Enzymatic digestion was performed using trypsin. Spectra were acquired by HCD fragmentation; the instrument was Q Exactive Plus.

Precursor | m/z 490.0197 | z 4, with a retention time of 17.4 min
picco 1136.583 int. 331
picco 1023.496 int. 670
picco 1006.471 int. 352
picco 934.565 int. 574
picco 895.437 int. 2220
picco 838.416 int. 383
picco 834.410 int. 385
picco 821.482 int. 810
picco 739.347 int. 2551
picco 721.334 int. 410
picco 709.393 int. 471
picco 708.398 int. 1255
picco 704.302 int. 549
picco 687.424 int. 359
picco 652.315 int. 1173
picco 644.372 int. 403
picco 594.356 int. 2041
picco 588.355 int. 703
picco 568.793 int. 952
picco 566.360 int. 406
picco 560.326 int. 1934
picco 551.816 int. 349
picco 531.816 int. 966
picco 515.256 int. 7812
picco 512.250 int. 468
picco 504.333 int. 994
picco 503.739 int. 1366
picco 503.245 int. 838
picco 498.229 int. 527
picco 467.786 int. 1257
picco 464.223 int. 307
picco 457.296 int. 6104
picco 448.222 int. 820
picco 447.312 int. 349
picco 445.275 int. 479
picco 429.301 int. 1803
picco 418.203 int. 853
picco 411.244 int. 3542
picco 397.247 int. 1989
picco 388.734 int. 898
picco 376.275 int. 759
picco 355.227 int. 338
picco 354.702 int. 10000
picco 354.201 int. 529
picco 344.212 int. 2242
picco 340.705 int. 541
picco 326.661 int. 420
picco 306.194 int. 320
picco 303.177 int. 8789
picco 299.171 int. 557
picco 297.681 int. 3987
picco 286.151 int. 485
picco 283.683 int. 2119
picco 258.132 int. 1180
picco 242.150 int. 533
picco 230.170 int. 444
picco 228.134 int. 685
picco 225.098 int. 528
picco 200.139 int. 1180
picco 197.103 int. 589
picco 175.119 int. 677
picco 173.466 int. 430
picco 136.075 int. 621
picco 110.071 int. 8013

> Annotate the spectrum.
110.071 is immonium H, 175.119 is y1, 197.103 is internal-SH-CO, 200.139 is internal-NI-CO, 225.098 is internal-SH, 228.134 is internal-NI, 230.170 is whole tag, 242.150 is internal-LQ, 258.132 is y4^2, 286.151 is y2-NH3, 297.681 is b3^2, 299.171 is internal-LQG, 303.177 is y2, 326.661 is y5^2, 344.212 is b1, 354.702 is b4^2, 411.244 is b5^2, 418.203 is y3, 429.301 is a2, 448.222 is y8^2, 457.296 is b2, 467.786 is b6^2, 498.229 is y4-NH3, 503.245 is y9-H2O^2, 503.739 is y9-NH3^2, 512.250 is y9^2, 515.256 is y4, 531.816 is b7^2, 551.816 is b8-NH3^2, 560.326 is b8^2, 566.360 is a3, 568.793 is y10^2, 594.356 is b3, 644.372 is b10-H2O^2, 652.315 is y5, 708.398 is b4, 721.334 is y6-H2O, 739.347 is y6, 821.482 is b5, 838.416 is y7, 895.437 is y8, 934.565 is b6, 1006.471 is y9-NH3, 1023.496 is y9, 1136.583 is y10

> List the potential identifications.
(tmt)-NIHNILQGVSHPDQR, very high

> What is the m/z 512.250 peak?
Assignment for m/z 512.250: y9^2, i.e. the last 9 residues (QGVSHPDQR), charge 2+.

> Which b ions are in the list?
b1, b2, b3, b4, b5, b6, b7 and b8.

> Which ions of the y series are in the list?
y1, y2, y3, y4, y5, y6, y7, y8, y9 and y10.

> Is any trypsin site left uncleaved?
None were missed.